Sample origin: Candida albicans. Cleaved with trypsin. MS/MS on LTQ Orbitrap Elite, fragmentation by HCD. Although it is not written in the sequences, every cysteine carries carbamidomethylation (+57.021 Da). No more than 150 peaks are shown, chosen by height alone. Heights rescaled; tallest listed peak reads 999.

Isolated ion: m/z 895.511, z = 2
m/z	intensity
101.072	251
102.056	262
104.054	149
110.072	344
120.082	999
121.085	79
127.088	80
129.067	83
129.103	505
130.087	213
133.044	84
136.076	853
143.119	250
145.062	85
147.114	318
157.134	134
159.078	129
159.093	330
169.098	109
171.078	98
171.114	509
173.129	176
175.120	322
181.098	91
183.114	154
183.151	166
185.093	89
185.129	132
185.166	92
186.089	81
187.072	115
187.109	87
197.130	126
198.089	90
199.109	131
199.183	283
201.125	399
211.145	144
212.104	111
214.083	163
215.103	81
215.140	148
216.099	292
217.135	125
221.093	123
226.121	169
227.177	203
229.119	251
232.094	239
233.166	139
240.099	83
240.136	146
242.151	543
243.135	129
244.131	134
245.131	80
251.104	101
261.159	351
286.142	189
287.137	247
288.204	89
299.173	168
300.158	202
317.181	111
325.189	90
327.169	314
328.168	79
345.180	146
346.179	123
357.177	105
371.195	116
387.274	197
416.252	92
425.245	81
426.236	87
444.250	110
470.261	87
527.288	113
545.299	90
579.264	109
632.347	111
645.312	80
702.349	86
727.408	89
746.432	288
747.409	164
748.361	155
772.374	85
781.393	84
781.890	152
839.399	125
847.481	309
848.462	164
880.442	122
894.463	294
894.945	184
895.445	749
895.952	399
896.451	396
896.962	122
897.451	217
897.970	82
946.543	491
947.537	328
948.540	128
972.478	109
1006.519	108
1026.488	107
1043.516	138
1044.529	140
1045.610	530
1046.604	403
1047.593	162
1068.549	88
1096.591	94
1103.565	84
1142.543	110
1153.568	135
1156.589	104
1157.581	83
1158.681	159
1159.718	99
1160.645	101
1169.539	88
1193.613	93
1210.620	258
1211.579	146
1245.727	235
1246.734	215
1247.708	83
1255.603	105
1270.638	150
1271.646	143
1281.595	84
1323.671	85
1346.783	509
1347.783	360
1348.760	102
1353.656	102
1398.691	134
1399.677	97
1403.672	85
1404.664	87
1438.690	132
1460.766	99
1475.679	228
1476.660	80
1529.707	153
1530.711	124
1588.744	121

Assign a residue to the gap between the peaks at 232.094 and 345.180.
The interval measures 113.086 and matches leucine or isoleucine (L/I), residue mass 113.084.

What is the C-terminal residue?
Arginine (R).

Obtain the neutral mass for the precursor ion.
Computed: 1789.007 Da. Method: (m/z − 1.00728) × 2.

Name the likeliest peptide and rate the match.
SGSLVTSLVVTPFDVIR
Certainty: 0.99

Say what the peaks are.
immonium F at 120.082; y9 at 1045.610; y12 at 1346.783; y8 at 946.543; y12 iso1 at 1347.783; y1 at 175.120; b4-H2O at 327.169; y7 at 847.481; y6 at 746.432; b3 at 232.094; y11 at 1245.727; y11 iso1 at 1246.734; y3 at 387.274; b3-H2O at 214.083; y10 at 1158.681; b4 at 345.180; internal TPF at 346.179; b6-H2O at 527.288; y5-NH3 at 632.347; b5 at 444.250; a5 at 416.252; b6 at 545.299; y2 at 288.204; b8-H2O at 727.408; b5-H2O at 426.236; b2 at 145.062; internal TPF-H2O at 328.168; immonium F iso1 at 121.085

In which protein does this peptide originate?
Mitochondrial thiamine pyrophosphate carrier 1 (MTM1, A0A1D8PDJ9), residues 17 to 33.

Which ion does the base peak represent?
The peak at m/z 120.082 is immonium F: the immonium ion of phenylalanine.